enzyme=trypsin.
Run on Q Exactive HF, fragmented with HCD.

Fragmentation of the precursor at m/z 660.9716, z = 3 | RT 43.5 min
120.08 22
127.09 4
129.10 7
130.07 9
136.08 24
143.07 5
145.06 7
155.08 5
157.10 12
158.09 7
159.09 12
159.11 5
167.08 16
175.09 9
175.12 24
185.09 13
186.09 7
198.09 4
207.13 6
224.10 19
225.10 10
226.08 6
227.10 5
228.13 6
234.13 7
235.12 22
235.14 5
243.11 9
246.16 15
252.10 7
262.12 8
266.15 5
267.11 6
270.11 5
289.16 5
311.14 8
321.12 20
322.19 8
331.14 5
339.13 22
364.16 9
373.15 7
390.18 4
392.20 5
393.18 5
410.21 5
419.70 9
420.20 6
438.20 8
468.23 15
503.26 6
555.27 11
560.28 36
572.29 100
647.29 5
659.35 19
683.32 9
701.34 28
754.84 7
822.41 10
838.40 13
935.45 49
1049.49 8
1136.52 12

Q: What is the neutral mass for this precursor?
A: The value is 1979.893 Da, the product of (m/z − 1.00728) and 3.

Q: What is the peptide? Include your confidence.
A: DGPSVQNFSNPHEPWNR, probability 99%

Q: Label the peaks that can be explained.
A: 120.08 (immonium F), 127.09 (internal-GP-CO), 145.06 (a2), 155.08 (internal-GP), 157.10 (internal-PS-CO), 158.09 (y1-NH3), 159.09 (immonium W), 167.08 (internal-PS-H2O), 175.12 (y1), 185.09 (internal-PS), 207.13 (internal-PH-CO), 227.10 (internal-EP), 228.13 (internal-VQ), 234.13 (internal-NF-CO), 235.12 (internal-PH), 243.11 (internal-QN), 252.10 (b3-H2O), 262.12 (internal-NF), 267.11 (internal-HE), 270.11 (b3), 289.16 (y2), 339.13 (b4-H2O), 364.16 (internal-PHE), 390.18 (internal-QNF), 419.70 (y6²⁺), 438.20 (b5-H2O), 468.23 (y7²⁺), 555.27 (y4-NH3), 572.29 (y4), 647.29 (internal-PHEPW), 683.32 (y5-H2O), 701.34 (y5), 754.84 (y12-NH3²⁺), 838.40 (y6), 935.45 (y7), 1049.49 (y8), 1136.52 (y9)

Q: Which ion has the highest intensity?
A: The ion y4 accounts for m/z 572.29: the last 4 residues (PWNR), charge 1+.

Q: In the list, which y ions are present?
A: y1, y2, y4, y5, y6, y7, y8 and y9.

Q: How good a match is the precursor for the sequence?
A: +2.8 ppm, based on a calculated m/z of 660.9698.

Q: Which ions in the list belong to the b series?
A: b3.